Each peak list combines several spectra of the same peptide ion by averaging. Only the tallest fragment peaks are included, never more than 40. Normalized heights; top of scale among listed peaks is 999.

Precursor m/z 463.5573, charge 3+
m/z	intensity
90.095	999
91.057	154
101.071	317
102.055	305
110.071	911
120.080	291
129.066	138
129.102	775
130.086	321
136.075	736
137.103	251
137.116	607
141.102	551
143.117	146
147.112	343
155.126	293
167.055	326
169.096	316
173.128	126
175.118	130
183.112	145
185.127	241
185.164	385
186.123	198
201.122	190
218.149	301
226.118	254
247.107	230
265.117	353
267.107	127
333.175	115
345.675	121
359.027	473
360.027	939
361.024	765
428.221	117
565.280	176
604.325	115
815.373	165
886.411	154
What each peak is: 155.13 y1 | 428.22 y4 | 565.28 y5 | 815.37 y7 | 886.41 y8 | 137.12 y1-18 | 102.06 a1 | 265.12 a2 | 110.07 immonium H | 136.08 immonium Y
Top candidate: EYLPASYHEGSK(+8)
Est. probability: 90%
Mods: a heavy SILAC label on K12
Elemental formula: C56[13C]6H89N13[15N]2O21
Monoisotopic mass: 1387.6499 Da
Explained intensity: 28%
Residues whose order the peaks leave open: E1-P4, S6-Y7, E9-S11

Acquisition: The biological material was derived from Escherichia coli. MS2 fragmentation method: HCD.